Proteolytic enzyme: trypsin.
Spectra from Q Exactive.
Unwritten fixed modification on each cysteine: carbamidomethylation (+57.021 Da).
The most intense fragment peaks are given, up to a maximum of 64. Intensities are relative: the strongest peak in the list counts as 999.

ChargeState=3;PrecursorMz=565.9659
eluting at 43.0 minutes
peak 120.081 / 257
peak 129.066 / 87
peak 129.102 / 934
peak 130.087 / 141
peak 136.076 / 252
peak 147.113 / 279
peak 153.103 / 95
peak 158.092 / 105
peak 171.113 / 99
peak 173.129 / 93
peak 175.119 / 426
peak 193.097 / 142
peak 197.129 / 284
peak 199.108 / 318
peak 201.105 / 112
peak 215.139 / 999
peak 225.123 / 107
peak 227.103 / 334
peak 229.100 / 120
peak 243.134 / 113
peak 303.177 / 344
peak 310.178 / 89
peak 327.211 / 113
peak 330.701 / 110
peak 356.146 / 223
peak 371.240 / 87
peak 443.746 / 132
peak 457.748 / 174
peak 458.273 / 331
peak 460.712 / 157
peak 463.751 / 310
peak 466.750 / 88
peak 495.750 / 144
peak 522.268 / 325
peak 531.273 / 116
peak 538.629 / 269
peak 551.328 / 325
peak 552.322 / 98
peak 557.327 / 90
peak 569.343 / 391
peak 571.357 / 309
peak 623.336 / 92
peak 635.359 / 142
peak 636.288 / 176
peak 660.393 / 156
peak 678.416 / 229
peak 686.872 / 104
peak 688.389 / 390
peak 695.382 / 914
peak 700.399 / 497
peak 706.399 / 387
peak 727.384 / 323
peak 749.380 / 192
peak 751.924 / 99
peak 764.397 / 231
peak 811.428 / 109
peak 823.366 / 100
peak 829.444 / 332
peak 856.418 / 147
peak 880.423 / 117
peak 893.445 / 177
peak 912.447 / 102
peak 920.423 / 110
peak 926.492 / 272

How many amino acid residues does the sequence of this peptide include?
14 residues in total.

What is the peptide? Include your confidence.
1. ELGIRHPEELSLM[Oxidation]R	0.99

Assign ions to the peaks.
- 215.139: a2+
- 695.382: y12-CH4SO++
- 700.399: y6-CH4SO+
- 175.119: y1+
- 569.343: b5+
- 688.389: b6-H2O+
- 706.399: b6+
- 829.444: y7-CH4SO+
- 458.273: y4-CH4SO+
- 551.328: b5-H2O+
- 522.268: y4+
- 727.384: y12++
- 463.751: y8-CH4SO++
- 571.357: y5-CH4SO+
- 926.492: y8-CH4SO+
- 764.397: y6+
- 356.146: int PEE
- 893.445: y7+
- 457.748: b8-H2O++
- 495.750: y8++
- 635.359: y5+
- 531.273: b9++
- 243.134: b2+
- 225.123: b2-H2O+
- 158.092: y1-NH3+
- 466.750: b8++
- 371.240: y3-CH4SO+

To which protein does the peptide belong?
Kindlin-2 N-terminal domain-containing protein (DPMN_096116, A0A9D4LAJ9), residues 125 to 138.

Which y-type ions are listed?
y1, y4, y5, y6, y7, y8 and y12.

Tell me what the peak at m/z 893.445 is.
The signal at m/z 893.445 corresponds to y7+, namely the last 7 residues (EELSLMR), charge 1+.

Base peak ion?
For m/z 215.139, the assignment is a2+: the first 2 residues (EL), charge 1+, minus CO.